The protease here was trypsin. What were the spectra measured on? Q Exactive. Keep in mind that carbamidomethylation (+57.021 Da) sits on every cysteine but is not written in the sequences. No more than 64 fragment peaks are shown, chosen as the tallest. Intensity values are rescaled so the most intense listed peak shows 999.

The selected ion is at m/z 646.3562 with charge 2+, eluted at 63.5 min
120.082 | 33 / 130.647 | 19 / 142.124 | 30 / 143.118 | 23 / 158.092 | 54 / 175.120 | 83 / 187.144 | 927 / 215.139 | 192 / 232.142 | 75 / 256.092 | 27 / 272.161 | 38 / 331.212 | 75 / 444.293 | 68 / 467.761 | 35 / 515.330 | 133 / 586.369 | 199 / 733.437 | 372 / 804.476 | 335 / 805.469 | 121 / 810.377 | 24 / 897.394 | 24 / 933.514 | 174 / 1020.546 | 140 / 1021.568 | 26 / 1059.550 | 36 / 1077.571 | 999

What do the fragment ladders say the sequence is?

The precursor ion at m/z 646.3562 carries charge 2+, so its neutral mass is 1290.698 Da.

y ladder, read from the C-terminal end, beginning with water plus a proton (19.018):
y1 175.120: +156.102 = R
y2 232.142: +57.022 = G
y3 331.212: +99.070 = V
y4 444.293: +113.081 = L/I
y5 515.330: +71.037 = A
y6 586.369: +71.039 = A
y7 733.437: +147.068 = F
y8 804.476: +71.039 = A
y9 933.514: +129.038 = E
y10 1020.546: +87.032 = S
y11 1077.571: +57.025 = G
From the final y ion to the whole peptide (MH+): 214.13 = possibly L/I + T (order not shown)

b series from the N-terminal end, starting value H+ (1.007):
b2 215.139: +214.132 = possibly L/I + T (order not shown)
b3 272.161: +57.022 = G

The steps fix <214.132>GSEAFAALVGR, where a mass stands for residues that they leave open. Any L could be I.

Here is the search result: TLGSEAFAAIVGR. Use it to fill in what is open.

- TL: calculated 214.132, observed 214.132
Calculated mass 1290.693 Da; observed 1290.698 Da.

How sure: 99%
Peaks accounted for: 175.120 = y1, 232.142 = y2, 331.212 = y3, 444.293 = y4, 515.330 = y5, 586.369 = y6, 733.437 = y7, 804.476 = y8, 933.514 = y9, 1020.546 = y10, 1077.571 = y11, 215.139 = b2, 272.161 = b3, 158.092 = y1-NH3, 1059.550 = y11-H2O, 187.144 = a2, 120.082 = imm(F)